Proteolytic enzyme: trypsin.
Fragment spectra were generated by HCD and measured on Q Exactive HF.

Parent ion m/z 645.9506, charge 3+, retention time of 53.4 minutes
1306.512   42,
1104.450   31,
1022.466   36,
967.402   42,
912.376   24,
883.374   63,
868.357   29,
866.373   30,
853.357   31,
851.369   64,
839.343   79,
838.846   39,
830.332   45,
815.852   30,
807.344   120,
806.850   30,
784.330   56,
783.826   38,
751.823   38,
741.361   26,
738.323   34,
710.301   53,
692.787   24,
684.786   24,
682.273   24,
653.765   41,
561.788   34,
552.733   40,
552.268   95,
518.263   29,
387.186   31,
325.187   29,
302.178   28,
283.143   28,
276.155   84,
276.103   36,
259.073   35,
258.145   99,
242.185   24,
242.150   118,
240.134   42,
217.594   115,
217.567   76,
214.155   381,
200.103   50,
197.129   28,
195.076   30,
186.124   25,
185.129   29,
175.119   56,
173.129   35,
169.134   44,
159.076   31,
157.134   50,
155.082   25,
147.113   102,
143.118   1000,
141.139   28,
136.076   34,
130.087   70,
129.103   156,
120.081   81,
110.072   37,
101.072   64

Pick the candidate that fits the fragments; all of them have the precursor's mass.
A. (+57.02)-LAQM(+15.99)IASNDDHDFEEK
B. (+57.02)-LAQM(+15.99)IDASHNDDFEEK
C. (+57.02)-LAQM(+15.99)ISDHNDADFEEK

Answer: C
Matched b and y ions stand at 10 for A, 10 for B and 15 for C.

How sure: probable
Annotated peaks:
147.11 y1
276.16 y2
552.27 y4
738.32 y6
853.36 y7
967.40 y8
1104.45 y9
552.73 y9^2
1306.51 y11
653.77 y11^2
710.30 y12^2
783.83 y13^2
883.37 y15^2
242.15 b2
692.79 b12^2
129.10 y1-H2O
130.09 y1-NH3
258.15 y2-H2O
387.19 y3-H2O
751.82 y13-CH4SO^2
838.85 y14-H2O^2
839.34 y14-NH3^2
851.37 y15-CH4SO^2
143.12 a1
214.16 a2
200.10 internal-AQ
276.10 internal-QM(+15.99)
101.07 Imm-Q
110.07 Imm-H
120.08 Imm-F
784.33 y13^2 13C